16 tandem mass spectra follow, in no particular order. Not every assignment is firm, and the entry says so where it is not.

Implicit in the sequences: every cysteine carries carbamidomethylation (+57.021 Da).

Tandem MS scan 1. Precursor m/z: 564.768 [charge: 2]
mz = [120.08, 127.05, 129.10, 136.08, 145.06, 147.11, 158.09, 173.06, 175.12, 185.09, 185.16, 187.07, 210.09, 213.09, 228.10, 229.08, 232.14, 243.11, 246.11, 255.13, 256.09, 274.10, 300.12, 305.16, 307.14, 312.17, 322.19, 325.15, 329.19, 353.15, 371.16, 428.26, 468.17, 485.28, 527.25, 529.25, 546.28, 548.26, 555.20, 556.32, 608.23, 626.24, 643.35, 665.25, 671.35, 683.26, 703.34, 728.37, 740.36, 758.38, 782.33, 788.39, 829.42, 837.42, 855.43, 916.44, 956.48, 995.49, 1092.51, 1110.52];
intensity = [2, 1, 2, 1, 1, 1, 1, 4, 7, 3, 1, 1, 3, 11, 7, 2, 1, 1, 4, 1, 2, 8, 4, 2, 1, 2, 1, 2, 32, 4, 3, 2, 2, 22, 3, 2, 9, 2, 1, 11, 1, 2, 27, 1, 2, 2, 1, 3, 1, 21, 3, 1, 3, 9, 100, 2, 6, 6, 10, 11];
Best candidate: DPSTEIMHAK
ID confidence: 0.35
Alternatives: anything else 0.65
Ion assignments: y1-H2O at 129.10, y1 at 147.11, a2 at 185.09, b2 at 213.09, b3 at 300.12, y6 at 728.37, y7 at 829.42, y8 at 916.44, y9-H2O at 995.49

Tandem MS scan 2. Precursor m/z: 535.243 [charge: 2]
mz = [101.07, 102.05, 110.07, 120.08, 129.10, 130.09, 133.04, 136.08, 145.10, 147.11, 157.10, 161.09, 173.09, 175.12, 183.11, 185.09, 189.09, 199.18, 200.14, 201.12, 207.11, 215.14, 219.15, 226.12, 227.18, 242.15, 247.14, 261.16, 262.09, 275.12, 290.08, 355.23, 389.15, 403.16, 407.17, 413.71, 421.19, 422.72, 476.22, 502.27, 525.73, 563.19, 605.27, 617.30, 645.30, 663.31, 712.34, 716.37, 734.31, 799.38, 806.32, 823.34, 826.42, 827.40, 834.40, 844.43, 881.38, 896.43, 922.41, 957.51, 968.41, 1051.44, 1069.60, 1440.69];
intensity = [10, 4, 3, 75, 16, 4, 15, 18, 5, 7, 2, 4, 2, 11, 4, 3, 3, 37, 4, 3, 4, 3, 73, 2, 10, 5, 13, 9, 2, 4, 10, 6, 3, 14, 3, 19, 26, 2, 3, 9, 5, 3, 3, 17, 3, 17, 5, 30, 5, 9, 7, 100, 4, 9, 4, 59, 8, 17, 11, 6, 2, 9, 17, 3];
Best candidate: FVCEICNK
ID confidence: 0.90
Alternatives: none
Ion assignments: imm(E) at 102.05, imm(F) at 120.08, y1-H2O at 129.10, y1-NH3 at 130.09, imm(C(cam)) at 133.04, y1 at 147.11, a2 at 219.15, b2 at 247.14, y2 at 261.16, internal-CE-CO at 262.09, internal-CE at 290.08, internal-VCE at 389.15, internal-CEI at 403.16, b3 at 407.17, y3 at 421.19, internal-CEIC at 563.19, y5-H2O at 645.30, y5 at 663.31, y6-NH3 at 806.32, y6 at 823.34, y7 at 922.41

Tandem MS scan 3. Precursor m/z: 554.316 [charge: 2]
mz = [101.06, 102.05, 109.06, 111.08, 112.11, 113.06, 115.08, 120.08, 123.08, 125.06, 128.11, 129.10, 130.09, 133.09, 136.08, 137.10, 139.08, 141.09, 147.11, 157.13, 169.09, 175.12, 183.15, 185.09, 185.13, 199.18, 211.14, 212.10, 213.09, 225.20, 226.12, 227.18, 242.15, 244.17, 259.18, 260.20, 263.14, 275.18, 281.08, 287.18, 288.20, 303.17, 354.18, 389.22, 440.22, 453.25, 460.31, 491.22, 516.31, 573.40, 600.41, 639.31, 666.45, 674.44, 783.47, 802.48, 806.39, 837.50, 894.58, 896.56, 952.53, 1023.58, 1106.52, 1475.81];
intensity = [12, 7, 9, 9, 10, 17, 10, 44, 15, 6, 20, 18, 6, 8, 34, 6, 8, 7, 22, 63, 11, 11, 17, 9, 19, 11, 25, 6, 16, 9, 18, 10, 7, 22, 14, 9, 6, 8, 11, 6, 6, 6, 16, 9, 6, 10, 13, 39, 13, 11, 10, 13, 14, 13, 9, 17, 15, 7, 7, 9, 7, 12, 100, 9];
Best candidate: no reliable match

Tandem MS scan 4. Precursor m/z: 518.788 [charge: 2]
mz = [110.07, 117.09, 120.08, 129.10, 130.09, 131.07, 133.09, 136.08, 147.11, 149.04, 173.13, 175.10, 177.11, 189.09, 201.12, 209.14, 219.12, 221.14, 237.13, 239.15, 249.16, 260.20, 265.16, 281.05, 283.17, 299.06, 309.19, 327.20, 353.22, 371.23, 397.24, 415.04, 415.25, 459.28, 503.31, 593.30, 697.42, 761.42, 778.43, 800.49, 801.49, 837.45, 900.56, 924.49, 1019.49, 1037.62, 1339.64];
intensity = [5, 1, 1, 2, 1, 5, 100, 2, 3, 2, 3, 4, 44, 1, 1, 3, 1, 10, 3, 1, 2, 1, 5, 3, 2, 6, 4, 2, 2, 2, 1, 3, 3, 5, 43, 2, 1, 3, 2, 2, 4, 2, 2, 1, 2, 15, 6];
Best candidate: no peptide assigned

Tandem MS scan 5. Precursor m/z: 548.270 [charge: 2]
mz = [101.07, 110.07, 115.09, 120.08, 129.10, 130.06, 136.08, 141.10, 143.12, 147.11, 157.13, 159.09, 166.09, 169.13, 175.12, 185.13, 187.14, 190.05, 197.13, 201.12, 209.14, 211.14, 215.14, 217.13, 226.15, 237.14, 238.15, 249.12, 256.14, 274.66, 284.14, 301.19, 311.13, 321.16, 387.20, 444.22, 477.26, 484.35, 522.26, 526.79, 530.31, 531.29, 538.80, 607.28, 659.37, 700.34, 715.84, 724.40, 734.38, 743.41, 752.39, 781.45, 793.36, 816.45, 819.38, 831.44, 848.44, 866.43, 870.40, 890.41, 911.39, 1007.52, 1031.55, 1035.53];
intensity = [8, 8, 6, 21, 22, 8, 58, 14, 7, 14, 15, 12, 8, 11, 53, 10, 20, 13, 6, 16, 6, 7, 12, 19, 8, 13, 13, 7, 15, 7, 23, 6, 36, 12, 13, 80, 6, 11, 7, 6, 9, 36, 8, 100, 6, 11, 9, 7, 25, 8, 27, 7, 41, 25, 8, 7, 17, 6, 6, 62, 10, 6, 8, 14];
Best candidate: no peptide assigned

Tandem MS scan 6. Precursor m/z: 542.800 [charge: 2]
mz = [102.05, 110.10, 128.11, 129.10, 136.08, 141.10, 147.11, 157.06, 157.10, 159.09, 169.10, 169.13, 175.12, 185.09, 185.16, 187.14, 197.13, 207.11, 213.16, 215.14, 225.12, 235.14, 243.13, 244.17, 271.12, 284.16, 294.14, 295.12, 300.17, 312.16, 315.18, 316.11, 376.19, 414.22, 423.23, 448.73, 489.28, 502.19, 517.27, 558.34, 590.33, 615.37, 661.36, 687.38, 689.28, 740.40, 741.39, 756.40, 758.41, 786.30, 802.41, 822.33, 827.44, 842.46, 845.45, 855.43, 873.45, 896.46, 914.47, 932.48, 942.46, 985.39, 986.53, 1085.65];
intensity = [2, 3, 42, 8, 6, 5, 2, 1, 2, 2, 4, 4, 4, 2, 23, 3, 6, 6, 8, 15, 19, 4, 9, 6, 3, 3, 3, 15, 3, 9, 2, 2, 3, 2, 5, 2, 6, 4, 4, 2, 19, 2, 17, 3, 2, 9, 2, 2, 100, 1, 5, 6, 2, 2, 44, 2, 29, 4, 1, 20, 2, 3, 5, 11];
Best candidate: no peptide assigned

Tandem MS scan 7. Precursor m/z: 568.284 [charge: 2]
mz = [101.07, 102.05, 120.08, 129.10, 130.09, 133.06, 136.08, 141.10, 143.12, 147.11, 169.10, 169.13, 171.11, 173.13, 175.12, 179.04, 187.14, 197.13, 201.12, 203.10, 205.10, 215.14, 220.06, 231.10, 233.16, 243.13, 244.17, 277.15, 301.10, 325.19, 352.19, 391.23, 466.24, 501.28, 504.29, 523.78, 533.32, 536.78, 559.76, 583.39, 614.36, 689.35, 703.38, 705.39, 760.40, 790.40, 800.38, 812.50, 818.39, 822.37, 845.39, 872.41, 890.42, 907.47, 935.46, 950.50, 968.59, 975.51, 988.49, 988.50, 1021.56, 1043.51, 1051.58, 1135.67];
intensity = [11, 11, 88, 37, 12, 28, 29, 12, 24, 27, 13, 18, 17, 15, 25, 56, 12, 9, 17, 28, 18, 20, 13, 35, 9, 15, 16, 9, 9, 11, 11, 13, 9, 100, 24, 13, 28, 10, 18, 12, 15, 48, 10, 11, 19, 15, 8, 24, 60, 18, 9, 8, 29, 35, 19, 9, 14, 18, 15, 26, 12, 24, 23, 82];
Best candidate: FGIEGADEAVK
ID confidence: 0.90
Alternatives: none
Ion assignments: imm(E) at 102.05, imm(F) at 120.08, y1-H2O at 129.10, y1-NH3 at 130.09, y1 at 147.11, b2 at 205.10, y9²⁺ at 466.24, y7 at 689.35, y8-H2O at 800.38, y8 at 818.39, y10 at 988.49

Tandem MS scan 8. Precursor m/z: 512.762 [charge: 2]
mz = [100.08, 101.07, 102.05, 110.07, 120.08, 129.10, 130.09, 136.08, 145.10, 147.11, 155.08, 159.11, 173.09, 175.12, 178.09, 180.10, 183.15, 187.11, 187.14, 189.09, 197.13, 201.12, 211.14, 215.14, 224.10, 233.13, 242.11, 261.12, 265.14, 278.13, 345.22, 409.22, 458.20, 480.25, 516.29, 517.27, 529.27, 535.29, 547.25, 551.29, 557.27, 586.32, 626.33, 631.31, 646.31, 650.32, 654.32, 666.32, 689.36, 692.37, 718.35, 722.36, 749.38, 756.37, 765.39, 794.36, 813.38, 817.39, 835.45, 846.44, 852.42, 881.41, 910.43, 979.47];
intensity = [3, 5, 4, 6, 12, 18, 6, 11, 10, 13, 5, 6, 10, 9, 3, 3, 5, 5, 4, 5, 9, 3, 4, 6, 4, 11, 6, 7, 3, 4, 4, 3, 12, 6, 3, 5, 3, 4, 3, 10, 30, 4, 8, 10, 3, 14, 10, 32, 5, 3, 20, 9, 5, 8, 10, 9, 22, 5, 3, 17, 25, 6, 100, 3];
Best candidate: not identified

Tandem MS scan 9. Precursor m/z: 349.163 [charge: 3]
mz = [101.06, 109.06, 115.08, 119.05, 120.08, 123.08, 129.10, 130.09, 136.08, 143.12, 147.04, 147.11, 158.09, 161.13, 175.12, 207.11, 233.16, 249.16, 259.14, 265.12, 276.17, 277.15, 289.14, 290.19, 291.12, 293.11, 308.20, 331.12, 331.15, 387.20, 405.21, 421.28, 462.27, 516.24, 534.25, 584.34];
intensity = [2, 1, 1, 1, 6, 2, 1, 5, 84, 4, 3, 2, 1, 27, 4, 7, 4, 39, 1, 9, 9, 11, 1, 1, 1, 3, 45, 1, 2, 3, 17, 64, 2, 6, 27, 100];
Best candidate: unidentified

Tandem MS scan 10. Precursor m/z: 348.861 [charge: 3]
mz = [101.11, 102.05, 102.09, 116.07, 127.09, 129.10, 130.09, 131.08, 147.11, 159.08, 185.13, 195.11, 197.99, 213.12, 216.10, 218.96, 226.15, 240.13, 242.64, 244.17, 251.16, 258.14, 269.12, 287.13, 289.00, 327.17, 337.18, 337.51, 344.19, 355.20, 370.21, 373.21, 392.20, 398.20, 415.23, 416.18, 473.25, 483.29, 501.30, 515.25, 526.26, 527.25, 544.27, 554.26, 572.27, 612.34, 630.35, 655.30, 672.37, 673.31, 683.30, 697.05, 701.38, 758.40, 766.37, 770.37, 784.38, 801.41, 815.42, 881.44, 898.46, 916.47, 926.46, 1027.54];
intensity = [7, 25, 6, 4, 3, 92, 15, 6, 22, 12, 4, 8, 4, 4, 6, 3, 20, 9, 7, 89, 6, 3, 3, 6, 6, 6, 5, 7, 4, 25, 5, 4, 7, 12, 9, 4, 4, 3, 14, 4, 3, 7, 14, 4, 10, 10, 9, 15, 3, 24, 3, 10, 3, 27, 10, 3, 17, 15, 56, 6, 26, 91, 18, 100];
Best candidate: QTSNLKPEK
ID confidence: 0.50
Alternatives: anything else 0.50
Ion assignments: imm(K) at 101.11, imm(E) at 102.05, y1-H2O at 129.10, y1-NH3 at 130.09, y1 at 147.11, y4-NH3²⁺ at 242.64, y4²⁺ at 251.16, y2-H2O at 258.14, y3-H2O at 355.20, y3 at 373.21, y4-H2O at 483.29, y4 at 501.30, b5-H2O at 526.26, b5-NH3 at 527.25, b5 at 544.27, b6 at 672.37, b8-NH3 at 881.44, b8 at 898.46

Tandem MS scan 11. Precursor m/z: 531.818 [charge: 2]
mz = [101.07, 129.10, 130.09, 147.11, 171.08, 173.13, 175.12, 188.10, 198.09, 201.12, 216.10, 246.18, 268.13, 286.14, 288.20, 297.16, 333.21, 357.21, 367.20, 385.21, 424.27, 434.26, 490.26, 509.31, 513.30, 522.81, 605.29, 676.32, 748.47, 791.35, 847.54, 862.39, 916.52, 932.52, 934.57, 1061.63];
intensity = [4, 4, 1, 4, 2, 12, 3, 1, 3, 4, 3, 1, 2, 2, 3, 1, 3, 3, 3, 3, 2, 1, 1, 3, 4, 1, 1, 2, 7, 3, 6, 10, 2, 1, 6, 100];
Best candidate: unidentified

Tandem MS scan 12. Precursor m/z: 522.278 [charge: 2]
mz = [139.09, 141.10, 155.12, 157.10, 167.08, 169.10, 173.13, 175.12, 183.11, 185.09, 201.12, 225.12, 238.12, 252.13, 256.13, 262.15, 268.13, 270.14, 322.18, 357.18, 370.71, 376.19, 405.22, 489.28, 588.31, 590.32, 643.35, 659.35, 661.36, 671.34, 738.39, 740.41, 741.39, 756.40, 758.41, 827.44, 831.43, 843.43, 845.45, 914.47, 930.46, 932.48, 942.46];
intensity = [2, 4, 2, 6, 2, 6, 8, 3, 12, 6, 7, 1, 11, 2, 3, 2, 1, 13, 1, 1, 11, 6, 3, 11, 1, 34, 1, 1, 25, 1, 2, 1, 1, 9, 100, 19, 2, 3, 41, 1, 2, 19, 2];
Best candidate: unidentified

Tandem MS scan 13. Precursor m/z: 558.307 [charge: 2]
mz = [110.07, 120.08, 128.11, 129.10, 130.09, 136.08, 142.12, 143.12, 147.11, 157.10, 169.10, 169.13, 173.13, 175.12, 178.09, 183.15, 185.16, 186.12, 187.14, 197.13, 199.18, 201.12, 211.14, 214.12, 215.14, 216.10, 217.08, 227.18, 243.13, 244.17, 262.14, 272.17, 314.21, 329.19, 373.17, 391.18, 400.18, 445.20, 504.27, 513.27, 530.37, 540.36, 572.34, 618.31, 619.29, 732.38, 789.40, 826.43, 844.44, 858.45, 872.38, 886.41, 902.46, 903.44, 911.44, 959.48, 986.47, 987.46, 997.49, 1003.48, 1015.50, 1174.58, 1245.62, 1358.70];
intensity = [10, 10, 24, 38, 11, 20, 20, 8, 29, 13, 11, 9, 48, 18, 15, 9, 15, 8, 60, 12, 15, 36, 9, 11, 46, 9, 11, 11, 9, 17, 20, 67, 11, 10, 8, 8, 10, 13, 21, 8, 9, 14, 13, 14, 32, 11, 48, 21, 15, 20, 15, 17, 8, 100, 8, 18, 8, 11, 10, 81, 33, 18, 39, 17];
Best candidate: unassigned

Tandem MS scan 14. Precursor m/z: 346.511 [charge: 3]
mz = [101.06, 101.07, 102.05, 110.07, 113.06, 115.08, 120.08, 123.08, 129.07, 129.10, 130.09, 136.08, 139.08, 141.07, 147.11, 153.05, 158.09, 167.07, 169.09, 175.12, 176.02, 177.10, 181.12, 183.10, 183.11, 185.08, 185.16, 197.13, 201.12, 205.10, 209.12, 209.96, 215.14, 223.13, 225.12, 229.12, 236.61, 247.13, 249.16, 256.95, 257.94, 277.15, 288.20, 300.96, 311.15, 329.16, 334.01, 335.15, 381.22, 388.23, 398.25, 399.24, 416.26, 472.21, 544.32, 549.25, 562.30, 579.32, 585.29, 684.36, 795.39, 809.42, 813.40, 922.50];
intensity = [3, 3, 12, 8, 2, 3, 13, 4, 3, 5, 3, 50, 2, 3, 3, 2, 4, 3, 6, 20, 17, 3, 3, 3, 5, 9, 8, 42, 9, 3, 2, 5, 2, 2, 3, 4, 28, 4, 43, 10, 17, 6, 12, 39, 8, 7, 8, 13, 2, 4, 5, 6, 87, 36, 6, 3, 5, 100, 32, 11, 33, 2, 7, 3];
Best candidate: no peptide assigned

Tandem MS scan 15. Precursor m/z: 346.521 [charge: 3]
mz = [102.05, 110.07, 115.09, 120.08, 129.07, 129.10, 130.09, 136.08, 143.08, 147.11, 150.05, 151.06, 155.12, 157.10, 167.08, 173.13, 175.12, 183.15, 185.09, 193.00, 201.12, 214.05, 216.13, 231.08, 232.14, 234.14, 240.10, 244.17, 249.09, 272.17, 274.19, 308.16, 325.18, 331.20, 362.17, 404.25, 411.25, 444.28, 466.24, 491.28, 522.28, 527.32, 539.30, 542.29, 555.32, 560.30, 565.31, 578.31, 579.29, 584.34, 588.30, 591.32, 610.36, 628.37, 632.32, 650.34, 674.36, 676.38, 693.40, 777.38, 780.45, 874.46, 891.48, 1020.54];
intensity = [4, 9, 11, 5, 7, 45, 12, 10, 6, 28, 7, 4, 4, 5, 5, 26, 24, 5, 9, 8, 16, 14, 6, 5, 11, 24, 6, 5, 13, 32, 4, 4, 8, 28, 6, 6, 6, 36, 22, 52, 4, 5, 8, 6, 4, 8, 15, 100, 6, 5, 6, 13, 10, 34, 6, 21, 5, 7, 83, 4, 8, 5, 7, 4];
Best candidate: EQLQQHVR
ID confidence: 0.90
Alternatives: none
Ion assignments: a1 at 102.05, imm(H) at 110.07, y1 at 175.12, b2-H2O at 240.10, y2 at 274.19, y3 at 411.25, y4-NH3 at 522.28, y4 at 539.30, y5-NH3 at 650.34, y6 at 780.45, y7-NH3 at 891.48

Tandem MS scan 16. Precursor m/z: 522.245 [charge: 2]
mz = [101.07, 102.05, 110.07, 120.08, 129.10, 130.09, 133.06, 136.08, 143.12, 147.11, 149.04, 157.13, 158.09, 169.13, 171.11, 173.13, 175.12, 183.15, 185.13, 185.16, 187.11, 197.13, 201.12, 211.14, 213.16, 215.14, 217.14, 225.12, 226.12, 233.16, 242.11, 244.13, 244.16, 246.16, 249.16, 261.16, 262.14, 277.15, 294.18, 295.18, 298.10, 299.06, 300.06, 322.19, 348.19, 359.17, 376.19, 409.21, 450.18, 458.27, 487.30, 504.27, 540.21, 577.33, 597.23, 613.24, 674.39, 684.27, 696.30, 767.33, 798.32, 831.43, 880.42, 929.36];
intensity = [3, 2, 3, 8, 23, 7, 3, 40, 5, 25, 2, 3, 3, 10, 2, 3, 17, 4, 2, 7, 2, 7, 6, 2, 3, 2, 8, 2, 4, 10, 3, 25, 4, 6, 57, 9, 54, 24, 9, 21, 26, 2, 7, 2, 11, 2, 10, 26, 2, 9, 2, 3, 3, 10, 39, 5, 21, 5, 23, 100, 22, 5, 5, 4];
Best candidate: unknown

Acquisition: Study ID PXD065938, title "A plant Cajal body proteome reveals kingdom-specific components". Organism(s): Nicotiana benthamiana. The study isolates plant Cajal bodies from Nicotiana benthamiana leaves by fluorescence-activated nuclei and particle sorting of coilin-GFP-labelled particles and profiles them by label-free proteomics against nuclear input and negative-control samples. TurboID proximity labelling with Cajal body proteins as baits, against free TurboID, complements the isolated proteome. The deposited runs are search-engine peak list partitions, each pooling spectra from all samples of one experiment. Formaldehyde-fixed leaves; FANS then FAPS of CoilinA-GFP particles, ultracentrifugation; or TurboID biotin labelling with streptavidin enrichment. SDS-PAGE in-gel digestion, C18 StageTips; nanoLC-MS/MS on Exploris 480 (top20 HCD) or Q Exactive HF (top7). Digest: trypsin. Fragment m/z values are singly charged equivalents where a charge could be assigned, and as recorded otherwise.